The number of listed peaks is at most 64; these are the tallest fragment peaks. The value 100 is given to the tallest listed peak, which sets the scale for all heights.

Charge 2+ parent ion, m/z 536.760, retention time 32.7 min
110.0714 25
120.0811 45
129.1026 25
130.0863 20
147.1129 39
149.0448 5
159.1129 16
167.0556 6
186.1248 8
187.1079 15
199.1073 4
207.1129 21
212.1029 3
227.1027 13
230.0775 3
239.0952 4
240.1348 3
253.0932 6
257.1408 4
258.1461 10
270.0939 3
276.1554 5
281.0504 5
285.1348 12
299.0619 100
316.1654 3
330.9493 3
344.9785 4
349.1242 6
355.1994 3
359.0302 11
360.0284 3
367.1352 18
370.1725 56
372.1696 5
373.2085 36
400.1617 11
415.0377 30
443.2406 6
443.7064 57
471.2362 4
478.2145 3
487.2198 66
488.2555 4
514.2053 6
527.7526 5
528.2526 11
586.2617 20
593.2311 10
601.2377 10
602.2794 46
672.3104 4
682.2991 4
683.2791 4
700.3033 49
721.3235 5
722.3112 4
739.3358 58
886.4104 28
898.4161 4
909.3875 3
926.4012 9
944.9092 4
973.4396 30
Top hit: VSFHDNPEK (prob. 99%)
Modified residues: none; Elemental formula: C47H69N13O16; Calculated monoisotopic mass: 1071.4985 Da; Protein: COP9 signalosome complex subunit 3 (COPS3, Q9UNS2); Position in protein: 358-366
Peak assignments: 487.2198 y8²⁺, 739.3358 y6, 443.7064 y7²⁺, 370.1725 y6²⁺, 700.3033 b6, 602.2794 y5, 120.0811 F immonium, 147.1129 y1, 373.2085 y3, 973.4396 y8, 886.4104 y7, 129.1026 y1-H2O, 110.0714 H immonium, 130.0863 y1-NH3, 586.2617 b5, 367.1352 int(HDN), 159.1129 a2, 187.1079 b2, 227.1027 int(PE), 285.1348 int(FH), 400.1617 int(FHD), 258.1461 y2-H2O, 926.4012 b8, 253.0932 int(HD), 514.2053 int(FHDN), 443.2406 a4, 721.3235 y6-H2O, 276.1554 y2, 372.1696 int(SFH), 527.7526 precursor-H2O²⁺, 471.2362 b4, 257.1408 int(FH-CO), 672.3104 a6, 722.3112 y6-NH3, 199.1073 int(PE-CO), 682.2991 b6-H2O, 683.2791 b6-NH3, 355.1994 y3-H2O, 478.2145 y8-H2O²⁺, 212.1029 int(NP), 316.1654 b3-H2O, 230.0775 int(DN)

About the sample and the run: This sample is of Homo sapiens origin. The fragmentation method was HCD.